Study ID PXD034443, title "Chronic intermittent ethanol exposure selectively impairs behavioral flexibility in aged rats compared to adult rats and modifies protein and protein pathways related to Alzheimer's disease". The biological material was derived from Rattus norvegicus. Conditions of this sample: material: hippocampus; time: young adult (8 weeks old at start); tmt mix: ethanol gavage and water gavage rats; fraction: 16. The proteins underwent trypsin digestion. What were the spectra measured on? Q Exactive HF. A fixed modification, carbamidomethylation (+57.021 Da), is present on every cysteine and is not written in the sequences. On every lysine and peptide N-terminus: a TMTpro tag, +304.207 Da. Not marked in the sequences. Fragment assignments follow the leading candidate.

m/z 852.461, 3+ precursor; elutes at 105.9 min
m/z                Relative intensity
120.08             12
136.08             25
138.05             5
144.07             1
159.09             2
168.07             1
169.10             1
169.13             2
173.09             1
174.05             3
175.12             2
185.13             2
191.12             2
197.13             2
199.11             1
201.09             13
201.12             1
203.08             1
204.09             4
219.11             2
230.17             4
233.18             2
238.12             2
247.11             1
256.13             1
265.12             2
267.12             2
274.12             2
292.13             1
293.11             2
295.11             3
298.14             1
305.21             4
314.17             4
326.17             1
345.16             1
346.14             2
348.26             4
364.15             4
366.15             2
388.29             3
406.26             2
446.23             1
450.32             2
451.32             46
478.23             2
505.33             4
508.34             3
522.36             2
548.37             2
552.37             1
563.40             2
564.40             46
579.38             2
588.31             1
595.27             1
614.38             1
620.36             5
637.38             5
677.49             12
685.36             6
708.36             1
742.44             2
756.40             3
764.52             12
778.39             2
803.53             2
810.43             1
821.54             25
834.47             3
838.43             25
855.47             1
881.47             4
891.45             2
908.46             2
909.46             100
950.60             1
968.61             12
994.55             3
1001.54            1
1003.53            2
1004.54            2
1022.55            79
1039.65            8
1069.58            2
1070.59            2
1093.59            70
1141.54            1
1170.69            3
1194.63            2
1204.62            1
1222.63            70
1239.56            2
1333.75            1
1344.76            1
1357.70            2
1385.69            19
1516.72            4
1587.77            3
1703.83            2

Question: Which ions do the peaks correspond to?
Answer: b5 at 909.46, b6 at 1022.55, b8 at 1222.63, b7 at 1093.59, y1 at 451.32, y2 at 564.40, y5 at 821.54, b4 at 838.43, immonium Y at 136.08, b9 at 1385.69, int. AE at 201.09, immonium F at 120.08, y6 at 968.61, y4 at 764.52, y3 at 677.49, y7 at 1039.65, b3 at 620.36, whole tag at 305.21, int. AEY at 364.15, int. LAE at 314.17, a5 at 881.47, b10 at 1516.72, b2 at 505.33, a6 at 994.55, int. YM at 295.11, y8 at 1170.69, b11 at 1587.77, int. AF at 219.11, int. YM-CO at 267.12, b1 at 406.26, int. FGS-H2O at 274.12, y5-H2O at 803.53, int. EY at 293.11, int. AL at 185.13, a8 at 1194.63, int. EY-CO at 265.12, int. AF-CO at 191.12, b6-H2O at 1004.54, int. YMA at 366.15, a9 at 1357.70, immonium W at 159.09, b5-H2O at 891.45, b8-H2O at 1204.62, y6-H2O at 950.60, int. SL at 201.12, int. AE-CO at 173.09, int. FGS at 292.13, int. MA at 203.08, a4 at 810.43, y9 at 1333.75

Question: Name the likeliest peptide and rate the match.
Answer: TVDW[Dioxidation]ALAEYMAFGSLLK
Estimated confidence: probable
Also possible: none found

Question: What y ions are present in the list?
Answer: y1, y2, y3, y4, y5, y6, y7, y8 and y9.

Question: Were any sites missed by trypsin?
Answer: None were missed.

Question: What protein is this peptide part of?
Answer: 2-oxoglutarate dehydrogenase-like, mitochondrial (Ogdhl, D3ZQD3), residues 637 to 653; it is shared, with other genes numbering 2.

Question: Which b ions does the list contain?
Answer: b1, b2, b3, b4, b5, b6, b7, b8, b9, b10 and b11.